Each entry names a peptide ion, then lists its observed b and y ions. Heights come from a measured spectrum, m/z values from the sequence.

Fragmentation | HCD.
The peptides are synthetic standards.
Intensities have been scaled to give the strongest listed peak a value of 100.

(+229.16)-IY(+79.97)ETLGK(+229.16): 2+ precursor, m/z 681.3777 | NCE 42
[343.254, 85] "b1"
[376.276, 49] "y1"
[433.297, 100] "y2"
[546.381, 38] "y3"
[586.284, 26] "b2"
[647.429, 32] "y4"
[715.327, 28] "b3"
[776.472, 14] "y5"
[816.374, 15] "b4"
[929.458, 6] "b5"
[986.480, 7] "b6"
[1019.501, 11] "y6"

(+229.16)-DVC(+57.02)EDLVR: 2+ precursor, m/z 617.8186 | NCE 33
[175.119, 57] "y1"
[274.187, 4] "y2"
[345.197, 21] "b1"
[387.271, 72] "y3"
[444.266, 5] "b2"
[502.298, 15] "y4"
[604.296, 9] "b3"
[733.339, 12] "b4"
[791.372, 8] "y6"
[848.366, 100] "b5"
[890.440, 29] "y7"
[961.450, 44] "b6"
[1060.518, 22] "b7"

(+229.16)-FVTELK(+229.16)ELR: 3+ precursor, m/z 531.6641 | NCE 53
[175.119, 100] "y1"
[288.203, 74] "y2"
[377.239, 77] "b1"
[417.246, 6] "y3"
[476.307, 37] "b2"
[559.343, 15] "y7++"
[577.355, 22] "b3"
[588.873, 4] "b6++"
[653.395, 2] "b7++"
[706.397, 31] "b4"
[774.503, 1] "y4"
[819.481, 8] "b5"
[887.588, 2] "y5"
[1016.630, 1] "y6"
[1117.678, 3] "y7"
[1216.746, 1] "y8"

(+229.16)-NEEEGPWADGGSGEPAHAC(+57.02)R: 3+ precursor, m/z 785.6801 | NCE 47
[168.078, 1] "y2++"
[175.119, 25] "y1"
[272.126, 10] "y4++"
[335.150, 13] "y2"
[344.213, 37] "b1"
[356.171, 3] "y6++"
[406.187, 29] "y3"
[473.256, 61] "b2"
[543.246, 15] "y4"
[602.298, 72] "b3"
[614.283, 10] "y5"
[711.336, 44] "y6"
[731.341, 51] "b4"
[788.362, 100] "b5"
[840.378, 2] "y7"
[885.415, 5] "b6"
[897.400, 5] "y8"
[984.432, 3] "y9"
[1041.453, 2] "y10"
[1071.495, 2] "b7"
[1098.474, 8] "y11"
[1213.501, 3] "y12"